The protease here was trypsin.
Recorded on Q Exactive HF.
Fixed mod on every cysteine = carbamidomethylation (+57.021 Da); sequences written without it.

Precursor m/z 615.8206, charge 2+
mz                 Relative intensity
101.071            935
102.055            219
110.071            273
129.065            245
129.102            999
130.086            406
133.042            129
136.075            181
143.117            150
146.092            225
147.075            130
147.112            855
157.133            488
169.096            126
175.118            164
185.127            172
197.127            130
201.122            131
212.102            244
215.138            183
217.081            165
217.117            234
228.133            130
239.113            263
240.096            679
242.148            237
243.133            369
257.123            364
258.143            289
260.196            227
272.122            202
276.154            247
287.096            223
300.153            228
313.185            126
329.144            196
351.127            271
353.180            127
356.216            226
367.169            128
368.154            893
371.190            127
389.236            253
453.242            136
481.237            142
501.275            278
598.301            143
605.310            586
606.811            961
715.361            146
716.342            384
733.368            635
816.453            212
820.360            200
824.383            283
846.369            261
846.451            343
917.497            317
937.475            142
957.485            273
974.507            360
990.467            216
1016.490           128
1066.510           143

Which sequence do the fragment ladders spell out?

Precursor m/z = 615.8206, charge = 2+, neutral mass = 1229.627 Da.

y ladder, read from the C-terminal end, beginning with water plus a proton (19.018):
y1 147.112: +128.094 = K
y2 276.154: +129.042 = E
y3 389.236: +113.082 = L/I
y5 605.310: +216.074 = a gap, perhaps D + T, or E + S
y6 733.368: +128.058 = Q
y7 846.451: +113.083 = L/I
y8 974.507: +128.056 = Q
From the final y ion to the whole peptide (MH+): 256.13 = perhaps Q + Q

Combined: <gap 256.13>QLQ<gap 216.074>LEK. These steps give only the mass of each gap. L stands for leucine or isoleucine, which have the same mass.

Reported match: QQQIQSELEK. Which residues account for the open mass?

The gap of 256.13 is QQ, calculated 256.117.
The gap of 216.074 is SE, calculated 216.075.
Its calculated mass is 1229.625 Da, and the precursor gives 1229.627.

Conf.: 0.99
Peak annotations: 147.11 y1 | 276.15 y2 | 389.24 y3 | 605.31 y5 | 733.37 y6 | 846.45 y7 | 974.51 y8 | 257.12 b2 | 129.10 y1-H2O | 130.09 y1-NH3 | 258.14 y2-H2O | 715.36 y6-H2O | 716.34 y6-NH3 | 957.49 y8-NH3 | 239.11 b2-H2O | 240.10 b2-NH3 | 367.17 b3-H2O | 368.15 b3-NH3 | 481.24 b4-NH3 | 824.38 b7-H2O | 937.48 b8-H2O | 1066.51 b9-H2O | 101.07 a1 | 606.81 p-H2O²⁺ | 215.14 internal EL-CO | 217.08 internal SE | 242.15 internal QI | 243.13 internal EL | 102.06 imm E